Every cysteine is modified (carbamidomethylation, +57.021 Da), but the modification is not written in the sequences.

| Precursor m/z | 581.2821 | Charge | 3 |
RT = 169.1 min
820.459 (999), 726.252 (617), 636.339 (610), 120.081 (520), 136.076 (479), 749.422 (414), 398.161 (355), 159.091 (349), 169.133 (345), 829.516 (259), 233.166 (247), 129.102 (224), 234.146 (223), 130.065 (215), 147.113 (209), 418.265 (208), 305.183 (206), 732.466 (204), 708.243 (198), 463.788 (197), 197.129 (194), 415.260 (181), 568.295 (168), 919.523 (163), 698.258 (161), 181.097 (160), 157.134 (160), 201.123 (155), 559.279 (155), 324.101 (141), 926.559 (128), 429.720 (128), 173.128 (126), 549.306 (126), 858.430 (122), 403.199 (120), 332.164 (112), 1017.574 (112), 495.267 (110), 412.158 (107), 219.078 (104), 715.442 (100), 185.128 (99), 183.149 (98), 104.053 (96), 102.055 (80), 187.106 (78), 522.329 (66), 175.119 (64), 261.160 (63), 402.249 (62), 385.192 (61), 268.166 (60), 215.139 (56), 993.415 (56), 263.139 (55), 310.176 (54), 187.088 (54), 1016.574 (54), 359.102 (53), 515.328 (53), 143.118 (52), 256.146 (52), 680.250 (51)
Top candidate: YCN[+0.9840]TWPVAISMLASK
Confidence: 99%
Runners-up: nothing close
Error: +1.7 ppm
Intensity explained: 60%
Residues whose order the peaks leave open: Y1-C2, N3-W5
Labelled peaks: 820.46 = y(8)+ | 726.25 = b(5)+ | 636.34 = y(6)+ | 136.08 = Imm-Y | 749.42 = y(7)+ | 159.09 = Imm-W | 169.13 = int. PV-CO | 129.10 = y(1)-H2O+ | 234.15 = y(2)+ | 147.11 = y(1)+ | 418.27 = y(4)+ | 305.18 = y(3)+ | 708.24 = b(5)-H2O+ | 197.13 = int. PV | 919.52 = y(9)+ | 698.26 = a(5)+ | 157.13 = int. AI-CO | 201.12 = y(4)-NH3++ | 324.10 = b(2)+ | 549.31 = y(5)+ | 403.20 = int. AISM | 332.16 = int. ISM | 219.08 = int. SM | 185.13 = int. AI | 104.05 = Imm-M | 268.17 = int. PVA | 993.42 = b(8)+ | 1016.57 = y(10)+

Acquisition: Material from Homo sapiens was analysed. Digested with trypsin. These are HCD spectra.